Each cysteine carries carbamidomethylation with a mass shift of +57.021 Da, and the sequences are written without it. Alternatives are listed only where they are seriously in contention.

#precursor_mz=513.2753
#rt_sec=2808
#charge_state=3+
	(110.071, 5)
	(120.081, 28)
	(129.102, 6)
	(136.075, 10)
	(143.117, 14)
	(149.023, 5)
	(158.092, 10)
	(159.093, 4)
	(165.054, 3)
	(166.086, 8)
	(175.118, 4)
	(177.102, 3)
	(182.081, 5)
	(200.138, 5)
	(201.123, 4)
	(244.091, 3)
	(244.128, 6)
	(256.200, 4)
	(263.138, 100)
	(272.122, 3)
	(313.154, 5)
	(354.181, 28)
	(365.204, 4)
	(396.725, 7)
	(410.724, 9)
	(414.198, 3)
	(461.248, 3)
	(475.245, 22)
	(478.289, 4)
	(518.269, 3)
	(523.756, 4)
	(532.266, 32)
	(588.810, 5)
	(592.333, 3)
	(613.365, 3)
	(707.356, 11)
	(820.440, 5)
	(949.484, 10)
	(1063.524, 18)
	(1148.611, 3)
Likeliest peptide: RAHLNDLENIVPF, 99%
Elemental formula: C69H108N20O20
Theoretical neutral mass: 1536.8049 Da
Mass error: -0.5 ppm
Matched intensity: 73%
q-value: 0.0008
Precursor neutral mass: 1536.804 Da
Cleavage: one end was not made by the enzyme
Residues the ladder does not order: R1-H3
Annotated peaks: 166.086 y(1), 263.138 y(2), 365.204 b(3), 478.289 b(4), 592.333 b(5), 707.356 b(6), 354.181 b(6)^2, 820.440 b(7), 410.724 b(7)^2, 949.484 b(8), 475.245 b(8)^2, 1063.524 b(9), 532.266 b(9)^2, 588.810 b(10)^2, 523.756 b(9)-NH3^2, 244.091 EN internal, 110.071 H immonium, 120.081 F immonium

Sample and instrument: Sample details: material: liver. The proteins underwent trypsin digestion. Fragment ions were generated by HCD.